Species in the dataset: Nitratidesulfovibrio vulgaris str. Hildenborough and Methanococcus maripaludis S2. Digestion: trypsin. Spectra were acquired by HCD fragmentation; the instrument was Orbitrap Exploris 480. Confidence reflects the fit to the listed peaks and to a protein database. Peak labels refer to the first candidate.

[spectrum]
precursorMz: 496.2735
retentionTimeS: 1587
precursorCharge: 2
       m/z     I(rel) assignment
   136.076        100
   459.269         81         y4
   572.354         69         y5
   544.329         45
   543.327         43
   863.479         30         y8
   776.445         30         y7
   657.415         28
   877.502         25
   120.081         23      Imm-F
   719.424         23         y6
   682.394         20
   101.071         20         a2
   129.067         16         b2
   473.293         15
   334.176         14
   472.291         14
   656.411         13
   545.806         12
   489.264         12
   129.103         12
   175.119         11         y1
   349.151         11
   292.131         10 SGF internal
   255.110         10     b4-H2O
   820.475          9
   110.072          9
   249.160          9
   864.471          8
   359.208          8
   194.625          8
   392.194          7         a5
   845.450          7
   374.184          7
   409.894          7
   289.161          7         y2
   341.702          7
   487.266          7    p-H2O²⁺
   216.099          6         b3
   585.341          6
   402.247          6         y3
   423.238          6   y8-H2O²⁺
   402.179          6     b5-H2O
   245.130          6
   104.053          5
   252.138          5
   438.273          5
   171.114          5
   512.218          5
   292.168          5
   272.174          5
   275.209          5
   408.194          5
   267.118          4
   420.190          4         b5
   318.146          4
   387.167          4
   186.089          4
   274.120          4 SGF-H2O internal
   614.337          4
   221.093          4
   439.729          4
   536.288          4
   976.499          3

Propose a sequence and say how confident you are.
GASGFLGLNR, probability 99%
Likely co-fragmented peptide: YGQYMYPFYKK/3 at m/z 496.58, with 221.093 is b2 | 275.209 is y2 | 349.151 is b3 | 438.273 is y3 | 512.218 is b4 | 585.341 is y4 | 682.394 is y5 | 976.499 is y7